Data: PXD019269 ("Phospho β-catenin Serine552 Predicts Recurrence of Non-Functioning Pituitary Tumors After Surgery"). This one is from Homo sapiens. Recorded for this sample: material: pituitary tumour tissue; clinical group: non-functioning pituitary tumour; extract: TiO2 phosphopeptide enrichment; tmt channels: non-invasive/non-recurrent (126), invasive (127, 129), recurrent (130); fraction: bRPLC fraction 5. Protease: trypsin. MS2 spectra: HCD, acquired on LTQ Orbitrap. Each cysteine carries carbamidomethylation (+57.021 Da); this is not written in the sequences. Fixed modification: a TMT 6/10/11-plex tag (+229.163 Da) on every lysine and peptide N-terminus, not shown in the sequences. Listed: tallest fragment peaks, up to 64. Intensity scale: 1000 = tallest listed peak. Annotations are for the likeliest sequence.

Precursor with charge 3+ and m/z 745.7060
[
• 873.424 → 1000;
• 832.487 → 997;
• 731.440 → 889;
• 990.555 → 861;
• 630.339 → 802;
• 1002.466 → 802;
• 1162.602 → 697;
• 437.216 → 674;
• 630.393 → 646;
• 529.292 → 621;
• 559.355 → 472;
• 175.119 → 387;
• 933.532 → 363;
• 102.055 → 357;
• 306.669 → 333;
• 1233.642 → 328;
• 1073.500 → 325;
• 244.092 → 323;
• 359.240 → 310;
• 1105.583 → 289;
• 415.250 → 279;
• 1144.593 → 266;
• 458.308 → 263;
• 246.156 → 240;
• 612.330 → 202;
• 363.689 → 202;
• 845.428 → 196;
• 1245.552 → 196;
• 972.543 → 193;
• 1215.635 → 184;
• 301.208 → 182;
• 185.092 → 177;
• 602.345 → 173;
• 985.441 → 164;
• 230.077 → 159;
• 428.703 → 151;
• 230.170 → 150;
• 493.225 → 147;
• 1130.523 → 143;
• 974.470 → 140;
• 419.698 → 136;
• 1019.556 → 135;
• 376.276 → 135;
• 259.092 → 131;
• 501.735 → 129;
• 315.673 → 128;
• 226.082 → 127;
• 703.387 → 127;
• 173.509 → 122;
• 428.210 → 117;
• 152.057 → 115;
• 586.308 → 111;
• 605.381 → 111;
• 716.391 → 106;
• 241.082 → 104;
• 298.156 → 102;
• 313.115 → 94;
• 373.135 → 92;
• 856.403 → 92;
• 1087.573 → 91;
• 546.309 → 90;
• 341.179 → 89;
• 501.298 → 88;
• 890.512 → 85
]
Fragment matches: 175.12 is y1 +R, 246.16 is y2 +A, 359.24 is y3 +L, 458.31 is y4 +V, 559.36 is y5 +T, 630.39 is y6 +A, 731.44 is y7 +T, 832.49 is y8 +T, 933.53 is y9 +T, 990.56 is y10 +G, 1105.58 is y11 +D, 1162.60 is y12 +G, 1233.64 is y13 +A, 301.21 is b1 +A, 415.25 is b2 +N, 529.29 is b3 +N, 630.34 is b4 +T, 873.42 is b6 +NE, 1002.47 is b7 +E, 1073.50 is b8 +A, 1130.52 is b9 +G, 1245.55 is b10 +D, 972.54 is y10-18, 1087.57 is y11-18, 1144.59 is y12-18, 1215.64 is y13-18, 612.33 is b4-18, 856.40 is b6-17, 985.44 is b7-17, 501.30 is a3, 602.35 is a4, 845.43 is a6, 974.47 is a7, 226.08 is internal-NE-18, 230.08 is internal-GDG, 241.08 is internal-EE-18, 244.09 is internal-NE, 259.09 is internal-EE, 373.14 is internal-NEE, 102.06 is Imm-E, 230.17 is intact tag
Candidates, best first:
1. ANNTNEEAGDGTTTATVLAR (confident)
PTMs: only the fixed ones; Formula: C87[13C]4H152N27[15N]O37; Protein: 60 kDa heat shock protein, mitochondrial (HSPD1, P10809); Location: 102-121; Taxon: Homo sapiens; Precursor neutral mass: 2234.096 Da